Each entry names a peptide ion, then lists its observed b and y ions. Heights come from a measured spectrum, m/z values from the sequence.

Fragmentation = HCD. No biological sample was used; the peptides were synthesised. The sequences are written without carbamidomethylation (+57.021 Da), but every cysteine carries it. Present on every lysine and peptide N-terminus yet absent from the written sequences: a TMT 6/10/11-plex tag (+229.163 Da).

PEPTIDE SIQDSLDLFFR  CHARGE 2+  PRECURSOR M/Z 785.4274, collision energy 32
[175.12 32] "y1+"
[317.20 28] "b1+"
[322.19 4] "y2+"
[430.29 20] "b2+"
[469.26 4] "y3+"
[558.34 12] "b3+"
[582.34 100] "y4+"
[673.37 64] "b4+"
[760.40 12] "b5+"
[873.49 4] "b6+"
[897.48 52] "y7+"
[988.51 92] "b7+"
[1012.51 8] "y8+"
[1101.60 20] "b8+"
[1140.57 16] "y9+"
[1248.67 16] "b9+"
[1253.65 12] "y10+"
[1395.74 12] "b10+"

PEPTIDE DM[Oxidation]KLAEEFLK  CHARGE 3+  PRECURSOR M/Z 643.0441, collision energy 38
[345.20 68] "b1+"
[376.28 100] "y1+"
[425.25 6] "b3++"
[481.79 17] "b4++"
[489.36 51] "y2+"
[492.23 3] "b2+"
[517.31 21] "b5++"
[581.83 18] "b6++"
[636.43 65] "y3+"
[646.35 30] "b7++"
[718.45 32] "y8++"
[719.89 15] "b8++"
[765.47 45] "y4+"
[776.43 12] "b9++"
[791.97 8] "y9++"
[849.49 9] "b3+"
[894.51 26] "y5+"
[965.55 30] "y6+"
[1078.63 9] "y7+"
[1551.85 4] "b9+"

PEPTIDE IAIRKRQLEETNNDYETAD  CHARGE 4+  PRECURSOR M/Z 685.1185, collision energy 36
[134.04 11] "y1+"
[205.08 17] "y2+"
[306.13 4] "y3+"
[523.01 3] "b9+++"
[566.03 4] "b10+++"
[637.72 8] "b12+++"
[675.74 12] "b13+++"
[714.08 100] "b14+++"
[768.43 9] "b15+++"
[811.45 11] "b16+++"
[1070.62 8] "b14++"

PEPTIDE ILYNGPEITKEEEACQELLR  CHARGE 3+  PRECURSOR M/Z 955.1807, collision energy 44
[175.12 58] "y1+"
[288.20 7] "y2+"
[343.25 100] "b1+"
[401.29 16] "y3+"
[456.34 66] "b2+"
[530.33 5] "y4+"
[619.40 24] "b3+"
[658.39 5] "y5+"
[733.44 19] "b4+"
[790.47 19] "b5+"
[818.42 9] "y6+"
[859.00 3] "b11++"
[889.46 24] "y7+"
[923.52 4] "b12++"
[1016.56 10] "b7+"
[1018.50 13] "y8+"
[1129.65 2] "b8+"
[1147.54 13] "y9+"
[1276.58 11] "y10+"

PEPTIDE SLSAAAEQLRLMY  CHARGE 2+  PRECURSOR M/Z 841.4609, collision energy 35
[182.08 5] "y1+"
[313.12 11] "y2+"
[317.20 100] "b1+"
[426.21 1] "y3+"
[430.29 41] "b2+"
[517.32 49] "b3+"
[582.31 11] "y4+"
[583.31 3] "y10++"
[588.36 44] "b4+"
[628.86 56] "b10++"
[659.39 64] "b5+"
[685.40 13] "b11++"
[695.39 8] "y5+"
[730.43 53] "b6+"
[750.92 22] "b12++"
[823.45 28] "y6+"
[859.47 44] "b7+"
[952.49 7] "y7+"
[987.53 26] "b8+"
[1023.53 11] "y8+"
[1094.57 14] "y9+"
[1100.61 8] "b9+"
[1165.60 12] "y10+"
[1252.64 20] "y11+"
[1365.72 10] "y12+"

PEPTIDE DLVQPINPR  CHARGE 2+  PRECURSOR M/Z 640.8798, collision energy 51
[175.12 24] "y1+"
[272.17 21] "y2+"
[345.20 100] "b1+"
[386.21 3] "y3+"
[458.28 84] "b2+"
[499.30 2] "y4+"
[557.35 47] "b3+"
[596.35 6] "y5+"
[685.41 17] "b4+"
[823.48 1] "y7+"
[936.56 2] "y8+"

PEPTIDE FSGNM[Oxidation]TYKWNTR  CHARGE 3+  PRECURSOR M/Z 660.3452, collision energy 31
[175.12 67] "y1+"
[377.24 33] "b1+"
[548.81 100] "y6++"
[635.34 33] "b4+"
[702.37 67] "b8++"

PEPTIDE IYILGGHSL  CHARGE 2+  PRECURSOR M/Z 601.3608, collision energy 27
[110.07 24] "Imm-H"
[219.13 6] "y2+"
[343.25 5] "b1+"
[356.19 11] "y3+"
[413.21 4] "y4+"
[470.24 8] "y5+"
[492.30 86] "b7++"
[506.32 3] "b2+"
[535.81 100] "b8++"
[619.40 8] "b3+"
[732.49 9] "b4+"
[789.51 7] "b5+"
[846.53 27] "b6+"
[859.47 2] "y8+"
[983.59 3] "b7+"

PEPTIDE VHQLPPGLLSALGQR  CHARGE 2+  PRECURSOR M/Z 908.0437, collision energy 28
[175.12 6] "y1+"
[329.24 23] "b1+"
[360.20 2] "y3+"
[466.30 21] "b2+"
[554.83 4] "y11++"
[594.36 49] "b3+"
[707.44 45] "b4+"
[743.93 4] "y14++"
[744.44 4] "y7+"
[804.49 2] "b5+"
[914.54 4] "y9+"
[1011.59 11] "y10+"
[1108.65 100] "y11+"
[1221.73 21] "y12+"
[1349.79 11] "y13+"
[1486.85 17] "y14+"

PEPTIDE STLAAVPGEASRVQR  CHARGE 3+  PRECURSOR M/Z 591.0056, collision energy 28
[175.12 57] "y1+"
[303.18 4] "y2+"
[317.20 11] "b1+"
[358.71 72] "y6++"
[402.25 8] "y3+"
[418.25 7] "b2+"
[423.23 3] "y7++"
[500.27 100] "y9++"
[531.33 14] "b3+"
[549.80 10] "y10++"
[602.37 35] "b4+"
[620.84 18] "y12++"
[673.41 97] "b5+"
[677.38 8] "y13++"
[685.39 7] "b12++"
[727.91 13] "y14++"
[734.92 5] "b13++"
[772.48 57] "b6+"
[798.95 58] "b14++"
[1055.59 5] "b9+"

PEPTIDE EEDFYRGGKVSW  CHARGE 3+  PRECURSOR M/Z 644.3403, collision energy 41
[205.10 8] "y1+"
[292.13 7] "y2+"
[359.21 15] "b1+"
[488.26 17] "b2+"
[509.80 1] "y7++"
[535.26 3] "b6++"
[591.34 3] "y8++"
[603.28 100] "b3+"
[664.87 19] "y9++"
[750.35 34] "b4+"
[786.90 9] "y11++"
[805.48 4] "y5+"
[862.50 17] "y6+"
[913.41 10] "b5+"
[1183.56 8] "b8+"

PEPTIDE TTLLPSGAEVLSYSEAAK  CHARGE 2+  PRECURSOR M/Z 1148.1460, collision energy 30
[331.22 8] "b1+"
[376.28 13] "y1+"
[432.27 13] "b2+"
[447.31 8] "y2+"
[518.35 13] "y3+"
[545.35 47] "b3+"
[647.39 5] "y4+"
[658.43 100] "b4+"
[734.42 11] "y5+"
[819.43 3] "y14++"
[842.52 3] "b6+"
[897.49 8] "y6+"
[970.58 5] "b8+"
[984.52 16] "y7+"
[1097.60 11] "y8+"
[1099.62 8] "b9+"
[1196.67 8] "y9+"
[1198.69 8] "b10+"
[1311.77 8] "b11+"
[1325.71 5] "y10+"
[1396.75 3] "y11+"
[1398.80 3] "b12+"
[1453.77 8] "y12+"
[1540.81 5] "y13+"
[1637.86 79] "y14+"
[1750.94 8] "y15+"
[1777.94 3] "b15+"
[1848.98 3] "b16+"